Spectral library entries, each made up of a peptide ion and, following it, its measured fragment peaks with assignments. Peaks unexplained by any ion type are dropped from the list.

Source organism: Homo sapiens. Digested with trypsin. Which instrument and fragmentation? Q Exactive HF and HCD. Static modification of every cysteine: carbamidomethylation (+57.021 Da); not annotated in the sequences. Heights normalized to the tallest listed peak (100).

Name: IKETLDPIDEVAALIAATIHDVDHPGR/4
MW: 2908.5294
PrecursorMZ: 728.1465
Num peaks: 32
242.150 17 int(VAA)
256.165 29 int(AAL)
326.172 26 int(LDP)
329.192 34 y3
455.212 15 int(PIDE)
466.254 79 y4
466.720 32 y8^2+
573.786 17 y10^2+
577.800 14 b10^2+
609.305 41 y11^2+
644.824 86 y12^2+
680.342 27 y6
692.353 22 y13-18^2+
698.370 23 b13^2+
700.394 53 b6
701.369 100 y13^2+
757.909 37 y14^2+
793.427 57 y15^2+
795.367 48 y7
828.944 61 y16^2+
829.445 76 y16^2+ isotope
910.523 20 b8
932.432 74 y8
1000.516 17 y19^2+
1001.013 23 y19^2+ isotope
1025.556 22 b9
1045.525 37 y9
1146.562 26 y10
1154.595 64 b10
1217.600 26 y11
1288.641 39 y12
1395.739 28 b13
Confidence: confident

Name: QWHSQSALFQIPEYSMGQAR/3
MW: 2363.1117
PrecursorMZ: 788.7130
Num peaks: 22
175.119 8 y1
431.237 5 y4
469.726 3 b8^2+
519.740 11 y9^2+
562.278 4 y5
649.306 8 y6
807.354 6 b7-18
808.345 4 b7-17
812.370 21 y7
825.360 9 b7
910.450 3 a8
920.439 4 b8-18
921.418 8 b8-17
938.448 20 b8
941.411 10 y8
1038.468 100 y9
1067.519 3 b9-18
1068.505 4 b9-17
1085.520 10 b9
1195.583 4 b10-18
1196.550 5 b10-17
1213.578 8 b10
Confidence: confident

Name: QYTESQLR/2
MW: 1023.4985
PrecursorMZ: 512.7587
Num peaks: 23
74.061 31 imm T
84.045 27 imm E-18
86.097 100 imm L/I
101.072 23 a1
102.055 24 imm E
112.087 9 imm R-17
136.076 35 imm Y
157.108 6 y1-18
158.092 10 y1-17
175.119 72 y1
264.135 15 a2
274.119 12 b2-18
275.103 10 b2-17
288.204 9 y2
376.152 9 b3-17
416.261 10 y3
486.266 7 y4-17
503.296 54 y4
503.753 72 prec-18^2+
614.328 8 y5-18
632.339 35 y5
733.385 71 y6
896.437 9 y7
Confidence: confident